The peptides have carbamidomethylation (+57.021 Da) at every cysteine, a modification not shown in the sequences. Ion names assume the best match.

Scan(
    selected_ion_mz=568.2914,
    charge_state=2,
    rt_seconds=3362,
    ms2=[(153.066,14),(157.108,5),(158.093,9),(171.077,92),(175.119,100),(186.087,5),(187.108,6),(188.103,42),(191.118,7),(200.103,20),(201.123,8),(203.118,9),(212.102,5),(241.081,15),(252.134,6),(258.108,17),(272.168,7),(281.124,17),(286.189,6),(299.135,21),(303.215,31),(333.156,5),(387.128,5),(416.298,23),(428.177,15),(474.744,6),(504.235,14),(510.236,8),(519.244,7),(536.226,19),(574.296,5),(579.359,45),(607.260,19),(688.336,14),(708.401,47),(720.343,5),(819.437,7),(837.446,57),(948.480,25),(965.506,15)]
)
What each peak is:
y(1) 175.119
b(2) 171.077
y(6) 837.446
y(5) 708.401
y(4) 579.359
y(2) 303.215
y(7)-NH3 948.480
y(3) 416.298
b(3) 299.135
AQ internal 200.103
QE internal 258.108
b(3)-H2O 281.124
y(7) 965.506
b(4) 428.177
b(2)-H2O 153.066
y(1)-NH3 158.093
y(6)-H2O 819.437
y(7)-NH3++ 474.744
y(2)-NH3 286.189
y(1)-H2O 157.108
Peptide call: [Formyl]-AAQEEYIKR
Probability: 90%
Elemental formula: C49H78N14O17
Bonds covered: 7 of 8
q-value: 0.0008

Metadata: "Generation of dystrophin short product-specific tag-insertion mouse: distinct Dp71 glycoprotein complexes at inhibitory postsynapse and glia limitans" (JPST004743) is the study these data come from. Organism(s): Mus musculus. Proteolytic enzyme: trypsin. Setup: Q Exactive, HCD.